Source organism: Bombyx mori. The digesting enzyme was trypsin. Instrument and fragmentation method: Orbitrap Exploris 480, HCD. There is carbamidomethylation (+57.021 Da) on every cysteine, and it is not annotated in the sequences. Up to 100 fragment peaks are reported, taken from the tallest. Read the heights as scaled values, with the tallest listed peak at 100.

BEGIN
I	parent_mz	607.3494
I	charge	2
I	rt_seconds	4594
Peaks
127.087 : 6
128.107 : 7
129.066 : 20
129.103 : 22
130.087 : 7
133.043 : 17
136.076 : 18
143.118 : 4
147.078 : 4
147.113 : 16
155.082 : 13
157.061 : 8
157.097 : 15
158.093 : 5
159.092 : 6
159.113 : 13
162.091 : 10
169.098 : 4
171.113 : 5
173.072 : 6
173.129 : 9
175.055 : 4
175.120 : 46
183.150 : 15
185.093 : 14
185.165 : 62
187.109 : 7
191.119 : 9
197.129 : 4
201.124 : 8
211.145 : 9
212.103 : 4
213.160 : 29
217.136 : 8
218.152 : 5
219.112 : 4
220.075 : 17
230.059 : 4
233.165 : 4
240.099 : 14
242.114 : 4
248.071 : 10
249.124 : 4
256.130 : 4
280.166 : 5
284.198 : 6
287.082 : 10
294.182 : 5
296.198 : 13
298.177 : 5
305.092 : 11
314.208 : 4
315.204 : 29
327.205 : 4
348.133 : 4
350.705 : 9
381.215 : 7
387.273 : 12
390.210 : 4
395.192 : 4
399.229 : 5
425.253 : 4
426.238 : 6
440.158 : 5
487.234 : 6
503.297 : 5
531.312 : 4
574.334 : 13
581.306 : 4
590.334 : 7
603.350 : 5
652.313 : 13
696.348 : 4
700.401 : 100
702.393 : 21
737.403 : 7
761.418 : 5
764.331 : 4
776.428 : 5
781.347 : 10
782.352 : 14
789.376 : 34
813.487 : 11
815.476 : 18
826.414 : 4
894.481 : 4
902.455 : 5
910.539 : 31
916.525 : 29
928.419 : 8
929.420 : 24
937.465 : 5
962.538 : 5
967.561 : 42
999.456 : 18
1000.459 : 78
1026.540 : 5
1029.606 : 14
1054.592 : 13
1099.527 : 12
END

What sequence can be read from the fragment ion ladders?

Precursor m/z 607.3494, charge 2+, neutral mass 1212.684 Da.

Take water plus a proton (19.018) as the start and read the y series from the C-terminus:
y1 175.120: +156.102 = R
y3 390.210: +215.090 = a mass that would fit N + T, or Q + S
y4 503.297: +113.087 = L/I
y5 574.334: +71.037 = A
y6 702.393: +128.059 = Q
y7 815.476: +113.083 = L/I
y8 916.525: +101.049 = T
y9 1029.606: +113.081 = L/I
Delta mass, final y ion to intact peptide (MH+): 184.09 = a mass that would fit P + S

The b-ion series, read from the N-terminus, with a start of 1.007 (one proton):
b2 185.093: +184.086 = a mass that would fit P + S
b3 298.177: +113.084 = L/I
b4 399.229: +101.052 = T

The steps fix [184.086]LTLQAL[215.090]R, where a mass stands for residues that they leave open. Mass does not tell L from I, so L stands for either.

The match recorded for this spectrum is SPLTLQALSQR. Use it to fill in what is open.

Gap 184.086 -> SP (184.085)
Gap 215.090 -> SQ (215.091)
Calculated mass 1212.683 Da; observed 1212.684 Da.

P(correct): 0.99
What each peak is: a2 at 157.10, y1-NH3 at 158.09, y1 at 175.12, b2 at 185.09, b3-H2O at 280.17, b3 at 298.18, b4-H2O at 381.22, y3 at 390.21, b4 at 399.23, y4 at 503.30, y5 at 574.33, y6 at 702.39, y7 at 815.48, y8 at 916.53, y9 at 1029.61
Further peaks fit a co-eluting peptide: CSGPLPTDVLR [z=2] - b2 at 248.07, b3 at 305.09, y3 at 387.27, y5 at 603.35, y6 at 700.40, y7 at 813.49, y8 at 910.54, y9 at 967.56, y10 at 1054.59